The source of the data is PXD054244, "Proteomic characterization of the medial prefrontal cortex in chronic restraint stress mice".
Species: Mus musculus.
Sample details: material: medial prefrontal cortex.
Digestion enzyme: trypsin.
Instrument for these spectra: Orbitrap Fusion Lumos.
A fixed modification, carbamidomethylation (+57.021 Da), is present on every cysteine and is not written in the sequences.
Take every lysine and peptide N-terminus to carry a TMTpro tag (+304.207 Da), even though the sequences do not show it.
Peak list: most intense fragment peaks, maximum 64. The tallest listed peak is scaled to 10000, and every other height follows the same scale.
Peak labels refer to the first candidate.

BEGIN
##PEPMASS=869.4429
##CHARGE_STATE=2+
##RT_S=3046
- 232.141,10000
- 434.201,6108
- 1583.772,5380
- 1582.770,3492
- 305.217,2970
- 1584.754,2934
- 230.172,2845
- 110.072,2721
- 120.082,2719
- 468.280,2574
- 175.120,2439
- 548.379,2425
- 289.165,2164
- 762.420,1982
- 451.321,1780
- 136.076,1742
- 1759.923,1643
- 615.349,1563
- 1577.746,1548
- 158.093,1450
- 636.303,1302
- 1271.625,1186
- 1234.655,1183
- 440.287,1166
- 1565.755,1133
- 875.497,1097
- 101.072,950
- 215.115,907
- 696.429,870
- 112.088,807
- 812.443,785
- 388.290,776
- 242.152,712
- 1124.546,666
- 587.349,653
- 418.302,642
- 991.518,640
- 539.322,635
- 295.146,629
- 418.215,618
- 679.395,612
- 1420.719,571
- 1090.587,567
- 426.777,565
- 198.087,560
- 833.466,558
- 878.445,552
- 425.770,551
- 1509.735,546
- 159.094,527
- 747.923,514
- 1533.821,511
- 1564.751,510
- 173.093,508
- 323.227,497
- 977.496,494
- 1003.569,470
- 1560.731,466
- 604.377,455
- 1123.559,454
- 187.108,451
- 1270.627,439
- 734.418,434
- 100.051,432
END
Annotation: 101.072 imm. Q | 112.088 imm. R-NH3 | 120.082 imm. F | 136.076 imm. Y | 158.093 y1-NH3 | 175.120 y1 | 187.108 internal SV | 215.115 y2-NH3 | 232.141 y2 | 242.152 internal LQ | 295.146 internal FF | 305.217 whole tag | 434.201 y4 | 440.287 a1 | 468.280 b1 | 587.349 a2 | 615.349 b2 | 734.418 a3 | 762.420 b3 | 875.497 b4 | 1003.569 b5 | 1090.587 b6 | 1123.559 y10 | 1270.627 y11
Candidate: YFFLQSVDSDGR (prob. 0.99)
Formula: C73[13C]7H117N17[15N]2O24 | Monoisotopic mass: 1736.8694 Da | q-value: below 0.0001 | Measured neutral mass: 1736.871 Da | Order not shown by the fragments: V7-D8, S9-D10